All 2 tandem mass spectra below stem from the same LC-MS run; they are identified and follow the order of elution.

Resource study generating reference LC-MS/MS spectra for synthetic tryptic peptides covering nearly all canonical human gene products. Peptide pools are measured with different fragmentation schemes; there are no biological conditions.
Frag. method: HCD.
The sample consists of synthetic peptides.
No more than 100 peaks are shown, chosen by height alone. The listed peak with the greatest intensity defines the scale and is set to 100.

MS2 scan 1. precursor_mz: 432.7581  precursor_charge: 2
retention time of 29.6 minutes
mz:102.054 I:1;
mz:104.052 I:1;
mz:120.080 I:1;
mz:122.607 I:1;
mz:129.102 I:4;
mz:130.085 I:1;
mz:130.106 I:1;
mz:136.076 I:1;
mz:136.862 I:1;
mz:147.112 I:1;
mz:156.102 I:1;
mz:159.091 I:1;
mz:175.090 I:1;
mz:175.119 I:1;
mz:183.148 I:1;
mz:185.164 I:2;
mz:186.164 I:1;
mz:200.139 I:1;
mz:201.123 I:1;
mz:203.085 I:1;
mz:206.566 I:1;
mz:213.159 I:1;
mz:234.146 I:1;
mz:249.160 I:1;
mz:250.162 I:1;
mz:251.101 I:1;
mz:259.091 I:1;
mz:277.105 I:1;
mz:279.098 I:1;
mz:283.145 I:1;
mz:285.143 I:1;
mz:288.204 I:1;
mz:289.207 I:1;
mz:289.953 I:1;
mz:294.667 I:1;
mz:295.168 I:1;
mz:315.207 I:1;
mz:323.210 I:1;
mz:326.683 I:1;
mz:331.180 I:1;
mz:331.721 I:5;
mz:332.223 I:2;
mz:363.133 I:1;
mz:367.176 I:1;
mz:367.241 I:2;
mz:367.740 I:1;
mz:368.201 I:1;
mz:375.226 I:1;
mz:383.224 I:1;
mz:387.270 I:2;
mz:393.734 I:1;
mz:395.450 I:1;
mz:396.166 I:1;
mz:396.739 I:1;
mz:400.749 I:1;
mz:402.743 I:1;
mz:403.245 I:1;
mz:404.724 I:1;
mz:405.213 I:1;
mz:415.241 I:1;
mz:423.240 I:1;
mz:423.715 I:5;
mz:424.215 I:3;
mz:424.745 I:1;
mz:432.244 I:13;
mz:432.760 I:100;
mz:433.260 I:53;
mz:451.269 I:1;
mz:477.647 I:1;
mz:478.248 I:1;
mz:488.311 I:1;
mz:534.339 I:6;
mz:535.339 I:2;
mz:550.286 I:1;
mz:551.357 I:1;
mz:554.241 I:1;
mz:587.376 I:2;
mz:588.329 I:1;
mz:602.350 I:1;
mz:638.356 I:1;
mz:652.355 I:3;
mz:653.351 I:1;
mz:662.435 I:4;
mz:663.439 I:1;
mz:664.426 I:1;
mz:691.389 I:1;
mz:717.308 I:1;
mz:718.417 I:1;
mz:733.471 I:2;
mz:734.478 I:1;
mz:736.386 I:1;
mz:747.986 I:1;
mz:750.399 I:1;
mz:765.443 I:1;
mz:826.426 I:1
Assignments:
m/z 175.12: y1
m/z 288.20: y2
m/z 387.27: y3
m/z 534.34: y4
m/z 662.44: y5
m/z 331.72: y5++
m/z 733.47: y6
m/z 367.24: y6++
m/z 203.09: b2
m/z 331.18: b3
m/z 478.25: b4
m/z 323.21: y5-NH3++
m/z 175.09: a2
m/z 432.76: precursor++
m/z 104.05: imm(M)
m/z 120.08: imm(F)
m/z 289.21: y2 M+1
m/z 332.22: y5++ M+1
m/z 367.74: y6++ M+1
m/z 433.26: precursor++ M+1
m/z 535.34: y4 M+1
m/z 663.44: y5 M+1
m/z 734.48: y6 M+1
Match: MAKFVIR
Assignment confidence: 99%
Modifications: none
Monoisotopic mass: 863.5051 Da
Precursor mass error: -4.0 ppm

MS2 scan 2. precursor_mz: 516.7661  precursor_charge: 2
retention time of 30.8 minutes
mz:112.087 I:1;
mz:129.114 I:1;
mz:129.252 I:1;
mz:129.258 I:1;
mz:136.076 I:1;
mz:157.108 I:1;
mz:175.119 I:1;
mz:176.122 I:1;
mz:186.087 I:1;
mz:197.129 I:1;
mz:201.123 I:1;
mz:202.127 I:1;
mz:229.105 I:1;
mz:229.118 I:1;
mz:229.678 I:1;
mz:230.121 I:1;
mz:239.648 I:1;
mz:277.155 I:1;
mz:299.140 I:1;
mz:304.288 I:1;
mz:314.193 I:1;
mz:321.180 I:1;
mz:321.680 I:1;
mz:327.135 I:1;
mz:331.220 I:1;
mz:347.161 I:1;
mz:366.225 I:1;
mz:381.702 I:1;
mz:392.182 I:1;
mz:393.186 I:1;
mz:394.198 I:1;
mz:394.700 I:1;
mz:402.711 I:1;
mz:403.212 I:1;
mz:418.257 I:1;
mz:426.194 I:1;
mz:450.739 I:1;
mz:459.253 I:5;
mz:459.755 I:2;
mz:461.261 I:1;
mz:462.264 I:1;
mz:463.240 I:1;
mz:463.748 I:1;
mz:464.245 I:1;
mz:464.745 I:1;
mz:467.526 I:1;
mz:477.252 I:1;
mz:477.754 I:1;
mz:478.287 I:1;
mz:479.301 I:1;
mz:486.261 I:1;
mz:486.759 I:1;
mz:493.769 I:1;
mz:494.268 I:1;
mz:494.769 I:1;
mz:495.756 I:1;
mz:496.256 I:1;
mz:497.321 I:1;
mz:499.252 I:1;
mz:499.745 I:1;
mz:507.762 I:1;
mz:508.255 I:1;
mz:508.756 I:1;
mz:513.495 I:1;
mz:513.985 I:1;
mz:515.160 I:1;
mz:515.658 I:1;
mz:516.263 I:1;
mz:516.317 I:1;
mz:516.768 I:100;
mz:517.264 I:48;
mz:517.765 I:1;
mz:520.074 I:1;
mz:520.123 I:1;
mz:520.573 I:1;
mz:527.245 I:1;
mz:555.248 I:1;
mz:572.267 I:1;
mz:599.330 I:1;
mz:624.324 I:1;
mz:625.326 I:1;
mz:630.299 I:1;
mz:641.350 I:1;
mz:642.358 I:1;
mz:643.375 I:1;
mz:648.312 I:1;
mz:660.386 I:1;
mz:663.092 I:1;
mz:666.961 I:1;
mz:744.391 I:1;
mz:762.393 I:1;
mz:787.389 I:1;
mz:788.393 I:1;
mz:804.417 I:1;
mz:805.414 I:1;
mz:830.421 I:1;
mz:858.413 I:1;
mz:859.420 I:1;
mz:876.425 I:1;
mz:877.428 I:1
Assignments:
m/z 175.12: y1
m/z 331.22: y2
m/z 478.29: y3
m/z 641.35: y4
m/z 321.18: y4++
m/z 804.42: y5
m/z 402.71: y5++
m/z 459.25: y6++
m/z 229.12: b2
m/z 392.18: b3
m/z 555.25: b4
m/z 858.41: b6
m/z 157.11: y1-H2O
m/z 314.19: y2-NH3
m/z 461.26: y3-NH3
m/z 624.32: y4-NH3
m/z 787.39: y5-NH3
m/z 394.20: y5-NH3++
m/z 450.74: y6-NH3++
m/z 201.12: a2
m/z 830.42: a6
m/z 507.76: precursor-H2O++
m/z 508.26: precursor-NH3++
m/z 516.77: precursor++
m/z 277.16: int(IY)
m/z 299.14: int(YY-CO)
m/z 327.14: int(YY)
m/z 630.30: int(YYFR)
m/z 112.09: imm(R-NH3)
m/z 129.11: imm(R)
m/z 136.08: imm(Y)
m/z 176.12: y1 M+1
m/z 202.13: a2 M+1
m/z 230.12: b2 M+1
m/z 321.68: y4++ M+1
m/z 393.19: b3 M+1
m/z 394.70: y5-NH3++ M+1
m/z 403.21: y5++ M+1
m/z 459.76: y6++ M+1
m/z 462.26: y3-NH3 M+1
m/z 508.76: precursor-NH3++ M+1
m/z 625.33: y4-NH3 M+1
m/z 642.36: y4 M+1
m/z 788.39: y5-NH3 M+1
m/z 805.41: y5 M+1
m/z 859.42: b6 M+1
Match: DIYYFRR
Assignment confidence: 99%
Modifications: none
Monoisotopic mass: 1031.5189 Da
Precursor mass error: -1.2 ppm